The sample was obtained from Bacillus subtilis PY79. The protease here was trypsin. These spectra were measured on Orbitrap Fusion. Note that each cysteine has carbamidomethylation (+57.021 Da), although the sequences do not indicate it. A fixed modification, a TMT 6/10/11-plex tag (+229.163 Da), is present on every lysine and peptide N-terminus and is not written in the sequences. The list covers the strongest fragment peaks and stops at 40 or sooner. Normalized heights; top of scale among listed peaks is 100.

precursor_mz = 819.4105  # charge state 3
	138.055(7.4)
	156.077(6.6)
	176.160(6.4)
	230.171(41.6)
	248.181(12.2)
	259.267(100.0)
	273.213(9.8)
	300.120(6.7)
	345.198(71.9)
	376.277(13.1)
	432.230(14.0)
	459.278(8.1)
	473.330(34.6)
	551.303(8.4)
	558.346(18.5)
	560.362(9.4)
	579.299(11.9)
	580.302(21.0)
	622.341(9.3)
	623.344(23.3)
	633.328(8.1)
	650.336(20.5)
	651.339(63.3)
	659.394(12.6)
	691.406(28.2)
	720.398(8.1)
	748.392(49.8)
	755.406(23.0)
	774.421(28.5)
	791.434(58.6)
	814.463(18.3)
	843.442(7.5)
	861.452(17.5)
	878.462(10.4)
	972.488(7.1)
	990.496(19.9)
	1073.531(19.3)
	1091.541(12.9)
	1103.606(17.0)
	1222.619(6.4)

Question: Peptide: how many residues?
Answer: Residues: 21.

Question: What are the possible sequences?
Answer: AASVTDSETVSETAGGGM[Oxidation]SPK, very strong

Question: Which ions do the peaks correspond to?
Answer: whole tag (230.171), a1 (273.213), y4-H2O 2+ (345.198), y1 (376.277), b3 (459.278), y2 (473.330), b4 (558.346), y3 (560.362), b5 (659.394), b6 (774.421), y7-CH4SO (814.463), b7-H2O (843.442), b7 (861.452), y7 (878.462), b8-H2O (972.488), b8 (990.496), b9-H2O (1073.531), b9 (1091.541)

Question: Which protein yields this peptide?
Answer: Teichuronic acid biosynthesis protein TuaF (tuaF, O32269), residues 178 to 198.

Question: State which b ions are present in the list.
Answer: b3, b4, b5, b6, b7, b8 and b9.